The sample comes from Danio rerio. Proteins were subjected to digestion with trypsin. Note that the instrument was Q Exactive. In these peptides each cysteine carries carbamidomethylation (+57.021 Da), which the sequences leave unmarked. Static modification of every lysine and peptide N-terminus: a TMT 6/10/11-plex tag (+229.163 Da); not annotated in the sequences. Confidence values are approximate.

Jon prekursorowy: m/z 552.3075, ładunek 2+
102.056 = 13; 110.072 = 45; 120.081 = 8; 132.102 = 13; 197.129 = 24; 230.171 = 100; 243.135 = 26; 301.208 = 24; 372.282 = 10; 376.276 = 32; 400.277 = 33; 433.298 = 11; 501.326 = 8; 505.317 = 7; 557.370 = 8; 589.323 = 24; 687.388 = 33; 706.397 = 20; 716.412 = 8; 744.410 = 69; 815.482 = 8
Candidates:
1) AVTEGGVEL (near certain, 99%)
Mods: only the fixed ones | Precursor mass error: -6.2 ppm | Share of listed intensity explained: 64% | Bonds covered: 6 of 8 | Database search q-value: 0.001 | Observed mass: 1102.600 Da | Residues the ladder does not order: E4-G5, V7-E8
Peak assignments:
132.102: y1
301.208: b1
400.277: b2
501.326: b3
687.388: b5
744.410: b6
243.135: y2-18
372.282: a2
716.412: a6
102.056: imm. E
230.171: intact tag